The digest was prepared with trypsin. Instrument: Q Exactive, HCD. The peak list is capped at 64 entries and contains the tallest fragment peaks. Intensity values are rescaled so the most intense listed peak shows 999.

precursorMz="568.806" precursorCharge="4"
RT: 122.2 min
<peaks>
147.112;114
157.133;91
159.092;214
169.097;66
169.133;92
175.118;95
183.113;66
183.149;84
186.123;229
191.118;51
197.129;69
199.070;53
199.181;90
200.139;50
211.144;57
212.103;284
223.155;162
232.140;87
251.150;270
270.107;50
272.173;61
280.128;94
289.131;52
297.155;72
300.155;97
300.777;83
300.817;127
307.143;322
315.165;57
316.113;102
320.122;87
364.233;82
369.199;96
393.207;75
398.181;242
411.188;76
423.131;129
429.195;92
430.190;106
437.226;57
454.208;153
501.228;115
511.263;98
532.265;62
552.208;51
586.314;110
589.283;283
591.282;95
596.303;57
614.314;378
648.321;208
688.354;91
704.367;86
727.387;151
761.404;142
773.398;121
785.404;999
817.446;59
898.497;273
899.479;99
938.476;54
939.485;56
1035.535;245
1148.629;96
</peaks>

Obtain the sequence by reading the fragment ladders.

Since the precursor at m/z 568.806 has charge 4+, its neutral mass is 2271.195 Da.

Beginning at water plus a proton (19.018), read the y ions from the C-terminus:
y1 175.118: +156.100 = R
y2 232.140: +57.022 = G
y3 369.199: +137.059 = H
y4 532.265: +163.066 = Y
y5 589.283: +57.018 = G
y6 688.354: +99.071 = V
y7 785.404: +97.050 = P
y8 898.497: +113.093 = L/I
y10 1148.629: +250.132 = a gap consistent with H + L/I
Last y -> MH+ (whole peptide): 1123.57 = an unread stretch

b ions: N-terminus first, starting mass one proton (1.007):
b2 186.123: +185.116 = a gap consistent with G + K
b3 315.165: +129.042 = E
b4 430.190: +115.025 = maybe D
b5 501.228: +71.038 = A
b6 614.314: +113.086 = L/I
b7 727.387: +113.073 = L/I
b9 938.476: +211.089 = a gap consistent with N + P

Between the cleavages of b 938.476 and y 1148.629, by the precursor mass: 186.10 = W

From these steps alone: <185.116>E<115.025>ALL<211.089>W<250.132>LPVGYHGR. Any L could be I.

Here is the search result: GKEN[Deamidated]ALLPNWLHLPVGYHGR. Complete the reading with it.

- GK: calculated 185.116, observed 185.116
- N[Deamidated]: calculated 115.027, observed 115.025
- PN: calculated 211.096, observed 211.089
- LH: calculated 250.143, observed 250.132
The peptide's calculated mass is 2271.191 Da.

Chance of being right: 98%
Matched peaks: 175.118 -> y1+, 232.140 -> y2+, 369.199 -> y3+, 532.265 -> y4+, 589.283 -> y5+, 688.354 -> y6+, 785.404 -> y7+, 393.207 -> y7++, 898.497 -> y8+, 1035.535 -> y9+, 1148.629 -> y10+, 773.398 -> y13++, 186.123 -> b2+, 315.165 -> b3+, 430.190 -> b4+, 501.228 -> b5+, 614.314 -> b6+, 727.387 -> b7+, 938.476 -> b9+, 169.097 -> b2-NH3+, 297.155 -> b3-H2O+, 596.303 -> b6-H2O+, 586.314 -> a6+, 169.133 -> int PV-CO, 183.149 -> int LP-CO, 197.129 -> int PV, 211.144 -> int LP, 212.103 -> int PN, 223.155 -> int LH-CO, 251.150 -> int LH, 300.155 -> int N[Deamidated]AL, 316.113 -> int EN[Deamidated]A, 364.233 -> int LHL, 398.181 -> int PNW, 429.195 -> int EN[Deamidated]AL, 437.226 -> int WLH, 511.263 -> int LPNW, 648.321 -> int PNWLH, 761.404 -> int PNWLHL, 159.092 -> immonium W, 939.485 -> b9+ 13C